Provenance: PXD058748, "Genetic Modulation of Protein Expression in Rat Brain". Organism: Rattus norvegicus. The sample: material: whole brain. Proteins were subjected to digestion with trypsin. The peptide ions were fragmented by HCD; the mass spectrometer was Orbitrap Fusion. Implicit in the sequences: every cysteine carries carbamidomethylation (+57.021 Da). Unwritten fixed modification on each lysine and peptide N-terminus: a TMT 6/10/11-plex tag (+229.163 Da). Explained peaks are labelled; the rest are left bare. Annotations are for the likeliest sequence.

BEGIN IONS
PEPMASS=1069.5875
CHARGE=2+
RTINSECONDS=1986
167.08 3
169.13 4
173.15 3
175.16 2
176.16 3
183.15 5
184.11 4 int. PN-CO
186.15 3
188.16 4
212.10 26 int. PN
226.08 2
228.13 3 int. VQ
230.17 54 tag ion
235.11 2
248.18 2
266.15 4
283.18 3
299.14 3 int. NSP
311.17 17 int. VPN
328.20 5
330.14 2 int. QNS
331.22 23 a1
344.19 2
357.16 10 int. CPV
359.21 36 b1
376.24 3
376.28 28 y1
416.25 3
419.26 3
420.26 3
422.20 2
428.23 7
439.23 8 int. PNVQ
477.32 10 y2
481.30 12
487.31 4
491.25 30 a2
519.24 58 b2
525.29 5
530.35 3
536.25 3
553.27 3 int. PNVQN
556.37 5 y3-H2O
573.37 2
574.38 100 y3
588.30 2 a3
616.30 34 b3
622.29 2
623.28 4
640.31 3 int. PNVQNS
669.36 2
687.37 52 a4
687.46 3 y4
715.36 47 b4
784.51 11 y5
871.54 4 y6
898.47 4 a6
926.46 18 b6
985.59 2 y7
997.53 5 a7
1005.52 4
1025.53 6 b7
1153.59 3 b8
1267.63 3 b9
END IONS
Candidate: ECPVPNVQNSPIPTK - 0.99
Share of listed intensity explained: 85%
Backbone bonds with an ion: 13 of 14
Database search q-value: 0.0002
Observed mass: 2137.160 Da